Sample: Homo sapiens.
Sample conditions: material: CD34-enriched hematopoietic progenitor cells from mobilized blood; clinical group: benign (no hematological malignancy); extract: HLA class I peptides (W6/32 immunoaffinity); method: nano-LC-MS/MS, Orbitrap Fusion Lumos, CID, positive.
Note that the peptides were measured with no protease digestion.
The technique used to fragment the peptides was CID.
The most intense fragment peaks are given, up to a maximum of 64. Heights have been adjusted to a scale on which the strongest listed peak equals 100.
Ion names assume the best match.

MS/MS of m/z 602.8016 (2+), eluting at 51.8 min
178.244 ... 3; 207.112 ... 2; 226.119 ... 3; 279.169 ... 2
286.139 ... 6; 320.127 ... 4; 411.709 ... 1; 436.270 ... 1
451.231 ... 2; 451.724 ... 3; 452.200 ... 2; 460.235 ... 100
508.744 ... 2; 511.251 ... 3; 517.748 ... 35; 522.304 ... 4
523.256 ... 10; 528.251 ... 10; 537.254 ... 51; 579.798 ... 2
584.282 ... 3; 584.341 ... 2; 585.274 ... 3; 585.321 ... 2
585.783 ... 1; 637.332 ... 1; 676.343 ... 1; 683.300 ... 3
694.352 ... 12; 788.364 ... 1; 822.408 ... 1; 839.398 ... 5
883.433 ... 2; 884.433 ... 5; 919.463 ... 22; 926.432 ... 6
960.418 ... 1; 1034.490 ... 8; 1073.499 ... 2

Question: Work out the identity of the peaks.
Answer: 226.119 (int PQ), 279.169 (y2), 286.139 (b3), 411.709 (y7^2), 451.231 (y8-H2O^2), 451.724 (y8-NH3^2), 460.235 (y8^2), 508.744 (y9-H2O^2), 511.251 (b5), 517.748 (y9^2), 522.304 (y4), 528.251 (b10-H2O^2), 537.254 (b10^2), 637.332 (y5), 676.343 (y6-H2O), 683.300 (b7), 694.352 (y6), 822.408 (y7), 839.398 (b8), 919.463 (y8), 926.432 (b9), 1034.490 (y9), 1073.499 (b10)

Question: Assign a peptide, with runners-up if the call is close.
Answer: GLDPQGDRSFL, confident

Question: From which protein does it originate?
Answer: DENN domain-containing protein 11 (DENND11, A4D1U4), residues 424 to 434.

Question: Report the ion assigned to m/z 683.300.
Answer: m/z 683.300 is assigned as b7, that is, the first 7 residues (GLDPQGD), charge 1+.

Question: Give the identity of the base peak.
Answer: The ion y8^2 accounts for m/z 460.235: the last 8 residues (PQGDRSFL), charge 2+.